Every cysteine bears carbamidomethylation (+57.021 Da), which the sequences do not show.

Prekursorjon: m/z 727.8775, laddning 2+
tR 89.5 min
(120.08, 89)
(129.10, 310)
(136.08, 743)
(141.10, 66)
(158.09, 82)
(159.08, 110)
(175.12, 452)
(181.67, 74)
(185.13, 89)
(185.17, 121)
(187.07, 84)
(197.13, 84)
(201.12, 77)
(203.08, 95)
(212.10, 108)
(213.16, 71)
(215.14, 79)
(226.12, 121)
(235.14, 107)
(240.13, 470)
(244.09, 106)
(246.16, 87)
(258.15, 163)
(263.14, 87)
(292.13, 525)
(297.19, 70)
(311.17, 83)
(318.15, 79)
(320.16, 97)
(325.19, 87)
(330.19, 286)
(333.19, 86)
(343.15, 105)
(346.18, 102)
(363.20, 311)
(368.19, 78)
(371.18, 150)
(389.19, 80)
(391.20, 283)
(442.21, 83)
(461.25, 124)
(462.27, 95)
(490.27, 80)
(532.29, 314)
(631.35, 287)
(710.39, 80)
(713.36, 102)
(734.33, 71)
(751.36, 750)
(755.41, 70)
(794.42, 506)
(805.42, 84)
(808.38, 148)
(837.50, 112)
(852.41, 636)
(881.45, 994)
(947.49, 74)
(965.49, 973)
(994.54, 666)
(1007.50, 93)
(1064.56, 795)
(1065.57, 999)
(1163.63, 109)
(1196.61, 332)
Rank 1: AGYVVLTPNMYAR [99%]
Modifications: none | Precursor mass error: +1.2 ppm | Cleavages seen: 7 of 12 | Taxon: Mycobacterium tuberculosis | Measured neutral mass: 1453.740 Da
Fragment ions: 136.08 is imm(Y) | 158.09 is y1-NH3 | 175.12 is y1 | 246.16 is y2 | 292.13 is b3 | 320.16 is GYV internal | 343.15 is PNM internal | 363.20 is a4 | 391.20 is b4 | 462.27 is a5 | 490.27 is b5 | 734.33 is y6-NH3 | 751.36 is y6 | 852.41 is y7 | 947.49 is y8-H2O | 965.49 is y8 | 1064.56 is y9 | 1163.63 is y10
Likely interfering peptide: ASVMALSYVAQSAR, charge 2, m/z 727.38; its peaks: 159.08 is b2 | 258.15 is b3 | 333.19 is y3 | 389.19 is b4 | 461.25 is y4 | 532.29 is y5 | 631.35 is y6 | 794.42 is y7 | 881.45 is y8 | 994.54 is y9 | 1065.57 is y10 | 1196.61 is y11

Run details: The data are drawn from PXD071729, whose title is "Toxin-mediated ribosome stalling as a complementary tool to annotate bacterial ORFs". The sample was obtained from Mycobacterium tuberculosis H37Rv. Protease: trypsin. The mass spectrometer was Orbitrap Eclipse.